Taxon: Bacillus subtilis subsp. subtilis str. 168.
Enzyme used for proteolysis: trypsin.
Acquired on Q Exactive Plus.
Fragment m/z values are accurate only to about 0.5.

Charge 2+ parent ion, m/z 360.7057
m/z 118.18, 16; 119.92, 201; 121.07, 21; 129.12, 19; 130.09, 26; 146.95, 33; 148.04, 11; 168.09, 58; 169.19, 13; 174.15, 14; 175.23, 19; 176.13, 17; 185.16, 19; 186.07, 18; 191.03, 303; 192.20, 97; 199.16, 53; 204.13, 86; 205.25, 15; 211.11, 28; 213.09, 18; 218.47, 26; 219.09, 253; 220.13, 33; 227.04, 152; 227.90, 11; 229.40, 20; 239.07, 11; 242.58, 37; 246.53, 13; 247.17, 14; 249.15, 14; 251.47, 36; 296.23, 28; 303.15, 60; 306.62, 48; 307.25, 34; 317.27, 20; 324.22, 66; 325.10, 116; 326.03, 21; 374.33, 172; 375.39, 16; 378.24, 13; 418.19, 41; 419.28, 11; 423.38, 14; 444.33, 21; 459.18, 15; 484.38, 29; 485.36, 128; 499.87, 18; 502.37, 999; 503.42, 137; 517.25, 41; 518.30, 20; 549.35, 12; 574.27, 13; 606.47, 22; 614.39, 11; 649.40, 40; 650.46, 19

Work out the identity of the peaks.
y1 = 146.95 | y2 = 204.13 | y3 = 303.15 | y4 = 374.33 | y5 = 502.37 | y6 = 649.40 | y6^2 = 325.10 | b2 = 219.09 | b4 = 418.19 | b5 = 517.25 | y1-NH3 = 130.09 | a2 = 191.03 | imm F = 119.92 | y4 isotope = 375.39 | b4 isotope = 419.28 | y5 isotope = 503.42 | y6 isotope = 650.46

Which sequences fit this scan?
{"AFQAVGK": "99%"}

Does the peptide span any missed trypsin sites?
Missed cleavages: none.

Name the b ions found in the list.
b2, b4 and b5.